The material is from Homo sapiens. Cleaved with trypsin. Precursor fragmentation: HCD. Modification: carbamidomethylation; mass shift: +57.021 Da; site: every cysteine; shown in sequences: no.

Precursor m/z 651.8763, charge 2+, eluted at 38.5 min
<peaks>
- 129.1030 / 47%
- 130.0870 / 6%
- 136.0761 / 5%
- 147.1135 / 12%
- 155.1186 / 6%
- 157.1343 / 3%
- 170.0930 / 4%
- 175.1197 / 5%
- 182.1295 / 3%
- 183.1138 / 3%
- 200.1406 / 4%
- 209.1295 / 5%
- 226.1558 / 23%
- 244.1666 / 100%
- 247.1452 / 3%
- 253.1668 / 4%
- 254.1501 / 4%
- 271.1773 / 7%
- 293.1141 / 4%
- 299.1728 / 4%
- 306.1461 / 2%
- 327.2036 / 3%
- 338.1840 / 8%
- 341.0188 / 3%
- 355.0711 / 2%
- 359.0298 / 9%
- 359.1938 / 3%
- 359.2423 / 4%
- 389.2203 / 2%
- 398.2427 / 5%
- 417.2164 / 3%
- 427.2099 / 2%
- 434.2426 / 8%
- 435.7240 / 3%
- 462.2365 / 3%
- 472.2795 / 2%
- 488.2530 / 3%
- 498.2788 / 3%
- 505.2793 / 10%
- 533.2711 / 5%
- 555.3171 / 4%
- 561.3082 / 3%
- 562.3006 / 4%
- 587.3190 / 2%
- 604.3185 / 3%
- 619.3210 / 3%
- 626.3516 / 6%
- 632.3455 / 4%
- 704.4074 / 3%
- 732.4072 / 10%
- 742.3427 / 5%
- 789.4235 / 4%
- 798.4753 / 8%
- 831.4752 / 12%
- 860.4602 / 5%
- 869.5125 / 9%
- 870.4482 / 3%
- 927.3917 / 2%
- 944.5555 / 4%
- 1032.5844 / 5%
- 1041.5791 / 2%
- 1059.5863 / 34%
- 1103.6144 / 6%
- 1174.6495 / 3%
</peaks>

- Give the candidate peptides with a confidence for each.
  {"KAAYAGGLVLDPK": "99%"}

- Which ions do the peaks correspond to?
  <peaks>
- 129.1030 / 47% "y1-H2O"
- 130.0870 / 6% "y1-NH3"
- 136.0761 / 5% "imm. Y"
- 147.1135 / 12% "y1"
- 155.1186 / 6% "unassigned"
- 157.1343 / 3% "unassigned"
- 170.0930 / 4% "unassigned"
- 175.1197 / 5% "unassigned"
- 182.1295 / 3% "b2-H2O"
- 183.1138 / 3% "b2-NH3"
- 200.1406 / 4% "b2"
- 209.1295 / 5% "unassigned"
- 226.1558 / 23% "y2-H2O"
- 244.1666 / 100% "y2"
- 247.1452 / 3% "unassigned"
- 253.1668 / 4% "b3-H2O"
- 254.1501 / 4% "b3-NH3"
- 271.1773 / 7% "b3"
- 293.1141 / 4% "unassigned"
- 299.1728 / 4% "int(AGGL)"
- 306.1461 / 2% "int(AAY)"
- 327.2036 / 3% "int(GGLV)"
- 338.1840 / 8% "unassigned"
- 341.0188 / 3% "unassigned"
- 355.0711 / 2% "unassigned"
- 359.0298 / 9% "unassigned"
- 359.1938 / 3% "y3"
- 359.2423 / 4% "unassigned"
- 389.2203 / 2% "unassigned"
- 398.2427 / 5% "unassigned"
- 417.2164 / 3% "b4-NH3"
- 427.2099 / 2% "unassigned"
- 434.2426 / 8% "b4"
- 435.7240 / 3% "unassigned"
- 462.2365 / 3% "unassigned"
- 472.2795 / 2% "y4"
- 488.2530 / 3% "b5-NH3"
- 498.2788 / 3% "unassigned"
- 505.2793 / 10% "b5"
- 533.2711 / 5% "unassigned"
- 555.3171 / 4% "unassigned"
- 561.3082 / 3% "unassigned"
- 562.3006 / 4% "b6"
- 587.3190 / 2% "unassigned"
- 604.3185 / 3% "unassigned"
- 619.3210 / 3% "b7"
- 626.3516 / 6% "unassigned"
- 632.3455 / 4% "unassigned"
- 704.4074 / 3% "a8"
- 732.4072 / 10% "b8"
- 742.3427 / 5% "unassigned"
- 789.4235 / 4% "unassigned"
- 798.4753 / 8% "y8"
- 831.4752 / 12% "b9"
- 860.4602 / 5% "unassigned"
- 869.5125 / 9% "y9"
- 870.4482 / 3% "unassigned"
- 927.3917 / 2% "unassigned"
- 944.5555 / 4% "b10"
- 1032.5844 / 5% "y10"
- 1041.5791 / 2% "b11-H2O"
- 1059.5863 / 34% "b11"
- 1103.6144 / 6% "y11"
- 1174.6495 / 3% "y12"
</peaks>

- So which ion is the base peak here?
  Identity of m/z 244.1666: y2 - the last 2 residues (PK), charge 1+.

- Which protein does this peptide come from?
  DNA polymerase alpha catalytic subunit (POLA1, P09884), residues 836 to 848.

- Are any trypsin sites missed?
  1, namely after K1.